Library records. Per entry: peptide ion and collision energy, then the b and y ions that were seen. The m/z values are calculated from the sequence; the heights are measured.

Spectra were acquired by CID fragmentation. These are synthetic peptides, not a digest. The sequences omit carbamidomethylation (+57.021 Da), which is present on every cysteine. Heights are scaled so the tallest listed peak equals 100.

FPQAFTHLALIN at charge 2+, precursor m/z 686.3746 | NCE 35
246.1448 7 y2
340.7081 2 y6^2
359.2289 4 y3
373.1870 2 b3
430.2660 3 y4
444.2242 3 b4
471.7452 3 b8^2
507.2638 18 b9^2
543.3501 2 y5
563.8058 87 b10^2
564.3140 44 y10^2
591.2925 4 b5
612.8404 12 y11^2
620.3478 100 b11^2
781.4567 4 y7
829.3992 4 b7
928.5251 4 y8
942.4832 8 b8
999.5622 4 y9
1013.5203 26 b9
1126.6044 54 b10
1127.6207 29 y10
1239.6885 9 b11

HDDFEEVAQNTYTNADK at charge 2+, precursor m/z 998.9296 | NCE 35
333.1768 3 y3
368.1201 7 b3
447.2198 7 y4
515.1885 8 b4
548.2675 15 y5
644.2311 21 b5
711.3308 18 y6
773.2737 35 b6
775.8234 2 b13^2
812.3785 17 y7
868.3633 4 b15^2
872.3421 76 b7
925.8768 13 b16^2
926.4214 43 y8
943.3792 44 b8
1054.4800 38 y9
1071.4377 31 b9
1125.5171 100 y10
1185.4807 14 b10
1224.5854 38 y11
1286.5284 12 b11
1353.6281 30 y12
1449.5917 17 b12
1482.6707 16 y13
1550.6394 7 b13
1629.7391 18 y14
1664.6824 6 b14
1735.7195 8 b15
1744.7660 21 y15
1850.7463 12 b16
1859.7930 7 y16

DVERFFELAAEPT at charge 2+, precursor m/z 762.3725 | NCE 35
217.1183 10 y2
346.1609 6 y3
417.1980 3 y4
488.2351 6 y5
554.2771 6 b9^2
589.7957 11 b10^2
601.3192 6 y6
647.3148 1 b5
654.3170 29 b11^2
655.3248 1 y11^2
702.8433 4 b12^2
730.3618 4 y7
794.3832 5 b6
923.4258 9 b7
1036.5098 22 b8
1107.5470 25 b9
1178.5841 28 b10
1307.6266 100 b11
1309.6423 4 y11

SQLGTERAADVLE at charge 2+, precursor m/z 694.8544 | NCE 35
216.0979 4 b2
261.1445 15 y2
329.1819 4 b3
360.2129 5 y3
386.2034 1 b4
387.2112 2 y7^2
422.2196 3 b8^2
451.7325 1 y8^2
475.2399 6 y4
487.2511 3 b5
502.2564 2 y9^2
515.2516 14 b10^2
546.2770 4 y5
564.7858 66 b11^2
587.3091 8 y11^2
616.2937 13 b6
617.3141 6 y6
621.3279 100 b12^2
651.3384 16 y12^2
772.3948 5 b7
773.4152 7 y7
843.4319 6 b8
902.4578 8 y8
914.4690 22 b9
1003.5055 2 y9
1029.4960 14 b10
1060.5270 11 y10
1128.5643 47 b11
1173.6110 18 y11
1241.6484 7 b12

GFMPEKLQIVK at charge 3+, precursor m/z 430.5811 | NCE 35
205.0972 8 b2
336.1376 9 b3
477.8028 100 y8^2
543.3230 35 y9^2

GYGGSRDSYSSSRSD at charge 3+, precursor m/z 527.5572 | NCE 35
221.0921 6 b2
278.1135 1 b3
319.6407 3 y6^2
390.6672 1 b8^2
401.1723 3 y7^2
444.6883 2 y8^2
464.2100 5 y4
472.1989 12 b9^2
515.7148 22 b10^2
551.2420 8 y5
559.2309 2 b11^2
602.7469 3 b12^2
623.7684 2 y11^2
638.2740 13 y6
652.2791 7 y12^2
680.7899 100 y13^2
724.3135 3 b14^2
780.3271 2 b8
943.3904 2 b9

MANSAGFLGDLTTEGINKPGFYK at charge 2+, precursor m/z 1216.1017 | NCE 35
404.1598 1 b4
475.1969 5 b5
514.2660 10 y4
532.2184 5 b6
611.3188 72 y5
677.8537 5 y12^2
734.3958 3 y13^2
739.4138 39 y6
791.9092 1 y14^2
792.3709 12 b8
820.4199 3 y15^2
849.3923 3 b9
853.4567 39 y7
876.9620 12 y16^2
910.9460 5 b18^2
950.4962 15 y17^2
959.4724 1 b19^2
964.4193 23 b10
966.5407 11 y8
979.0069 26 y18^2
987.9831 2 b20^2
1014.5255 14 y19^2
1023.5622 97 y9
1058.0415 35 y20^2
1061.5173 8 b21^2
1077.5034 8 b11
1115.0630 45 y21^2
1143.0490 21 b22^2
1152.6047 36 y10
1178.5510 10 b12
1253.6525 38 y11
1279.5988 10 b13
1354.7002 57 y12
1408.6414 8 b14
1465.6627 10 b15
1467.7842 85 y13
1578.7468 17 b16
1582.8112 23 y14
1639.8326 100 y15
1692.7898 9 b17
1752.9166 45 y16
1820.8848 22 b18
1899.9851 9 y17
1957.0066 28 y18
1974.9590 3 b20